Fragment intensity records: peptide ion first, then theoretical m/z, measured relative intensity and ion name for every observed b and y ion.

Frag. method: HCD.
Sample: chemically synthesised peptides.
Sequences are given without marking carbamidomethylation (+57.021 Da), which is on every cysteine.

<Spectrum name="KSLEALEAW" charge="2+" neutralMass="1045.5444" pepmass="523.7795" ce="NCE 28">
<mzs>205.097 216.134 276.134 321.695 329.218 386.216 405.177 421.735 458.261 518.261 529.298 589.298 642.382 718.341 771.425 842.462</mzs>
<intensities>999 11 548 17 18 34 36 9 68 22 137 12 223 4 579 843</intensities>
<annotation>"y(1)" "b(2)" "y(2)" "b(6)++" "b(3)" "b(7)++" "y(3)" "b(8)++" "b(4)" "y(4)" "b(5)" "y(5)" "b(6)" "y(6)" "b(7)" "b(8)"</annotation>
</Spectrum>

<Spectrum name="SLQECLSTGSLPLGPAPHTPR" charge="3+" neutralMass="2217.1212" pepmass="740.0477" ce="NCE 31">
<mzs>175.119 201.123 272.172 304.169 329.182 373.219 388.214 416.725 458.225 473.267 510.278 521.793 607.331 650.362 700.886 731.339 744.402 775.421 832.442 880.959 945.526 976.440 1042.579 1299.717 1487.797</mzs>
<intensities>213 223 187 235 97 94 52 216 58 49 53 496 250 56 63 134 108 415 570 58 204 58 999 104 77</intensities>
<annotation>"y(1)" "b(2)" "y(2)" "y(5)++" "b(3)" "y(3)" "y(7)++" "y(8)++" "b(4)" "y(9)++" "y(4)" "y(10)++" "y(5)" "y(13)++" "y(14)++" "b(6)" "y(15)++" "y(7)" "y(8)" "y(17)++" "y(9)" "b(9)" "y(10)" "y(13)" "y(15)"</annotation>
</Spectrum>

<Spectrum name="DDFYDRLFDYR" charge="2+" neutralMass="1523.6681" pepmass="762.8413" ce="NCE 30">
<mzs>175.119 231.061 338.182 378.130 435.235 453.209 574.280 600.278 647.814 705.328 713.362 812.321 925.405 1072.473 1187.500 1350.564</mzs>
<intensities>41 13 999 19 80 9 2 12 186 97 14 11 4 55 552 11</intensities>
<annotation>"y(1)" "b(2)" "y(2)" "b(3)" "y(6)++" "y(3)" "y(8)++" "y(4)" "y(9)++" "y(10)++" "y(5)" "b(6)" "b(7)" "b(8)" "b(9)" "b(10)"</annotation>
</Spectrum>

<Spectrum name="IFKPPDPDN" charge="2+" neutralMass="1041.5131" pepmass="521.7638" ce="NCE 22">
<mzs>133.061 248.088 261.160 345.140 389.255 455.737 465.222 654.273 698.387 782.368 910.467 929.436</mzs>
<intensities>68 62 404 100 38 61 40 251 109 999 69 492</intensities>
<annotation>"y(1)" "y(2)" "b(2)" "y(3)" "b(3)" "b(8)++" "y(8)++" "y(6)" "b(6)" "y(7)" "b(8)" "y(8)"</annotation>
</Spectrum>

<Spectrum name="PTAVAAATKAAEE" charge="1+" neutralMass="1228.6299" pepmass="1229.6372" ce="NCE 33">
<mzs>199.108 270.145 369.213 440.250 511.287 547.272 582.325 648.320 683.372 719.357 790.394 811.467 861.431 882.504 953.541 1031.537 1082.584</mzs>
<intensities>197 776 856 710 999 429 680 343 335 269 185 334 149 900 447 52 276</intensities>
<annotation>"b(2)" "b(3)" "b(4)" "b(5)" "b(6)" "y(5)" "b(7)" "y(6)" "b(8)" "y(7)" "y(8)" "b(9)" "y(9)" "b(10)" "b(11)" "y(11)" "b(12)"</annotation>
</Spectrum>

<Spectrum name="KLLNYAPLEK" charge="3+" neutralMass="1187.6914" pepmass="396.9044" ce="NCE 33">
<mzs>147.113 235.160 242.186 243.650 276.155 279.168 355.270 389.239 469.313 474.263 486.292 557.329 632.377 703.414</mzs>
<intensities>233 20 49 182 402 7 97 282 224 50 999 64 344 15</intensities>
<annotation>"y(1)" "b(4)++" "b(2)" "y(4)++" "y(2)" "y(5)++" "b(3)" "y(3)" "b(4)" "y(8)++" "y(4)" "y(5)" "b(5)" "b(6)"</annotation>
</Spectrum>